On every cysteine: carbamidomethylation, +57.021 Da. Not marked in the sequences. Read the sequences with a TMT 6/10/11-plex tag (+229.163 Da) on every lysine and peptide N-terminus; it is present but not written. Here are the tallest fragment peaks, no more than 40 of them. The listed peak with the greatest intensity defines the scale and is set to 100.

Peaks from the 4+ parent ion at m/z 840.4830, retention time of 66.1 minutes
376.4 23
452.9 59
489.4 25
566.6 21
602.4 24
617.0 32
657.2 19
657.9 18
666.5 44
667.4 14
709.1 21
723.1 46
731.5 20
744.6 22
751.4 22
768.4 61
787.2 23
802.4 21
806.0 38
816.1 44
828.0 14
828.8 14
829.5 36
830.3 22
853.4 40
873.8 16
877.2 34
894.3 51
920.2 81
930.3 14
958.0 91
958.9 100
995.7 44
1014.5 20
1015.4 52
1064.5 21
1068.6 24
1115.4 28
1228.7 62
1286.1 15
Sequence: SKDDQVTVIGAGVTLHEALAAAELLK + a sodium ion in place of a proton (+21.982 Da) (site open), highly likely
Protein: Transketolase (TKT, P29401) | Measured neutral mass: 3357.903 Da
Annotated peaks:
- 376.4: y1+
- 452.9: b4++
- 489.4: y2+
- 566.6: b6++
- 602.4: y3+
- 617.0: b7++
- 666.5: b8++
- 709.1: y11++
- 723.1: b9++
- 731.5: y4+
- 744.6: b17+++
- 751.4: b10++
- 768.4: b18+++
- 787.2: b11++
- 802.4: y5+
- 806.0: b19+++
- 816.1: y13++
- 829.5: b20+++
- 853.4: b21+++
- 873.8: y6+
- 877.2: b22+++
- 894.3: y15++
- 920.2: b23+++
- 958.0: y17++ or b24+++
- 995.7: b25+++
- 1014.5: b5-H2O+ or y18++
- 1064.5: y19++
- 1286.1: y23++

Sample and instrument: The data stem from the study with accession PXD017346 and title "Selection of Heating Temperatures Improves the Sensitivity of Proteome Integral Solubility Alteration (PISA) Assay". The biological source of the sample is Homo sapiens. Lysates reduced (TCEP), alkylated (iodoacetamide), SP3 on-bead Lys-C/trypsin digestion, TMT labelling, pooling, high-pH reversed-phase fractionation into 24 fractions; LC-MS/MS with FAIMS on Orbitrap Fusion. Proteins were cut into peptides with trypsin. Acquisition: CID on Orbitrap Fusion. Low-resolution MS/MS; allow 0.5 m/z on fragment masses.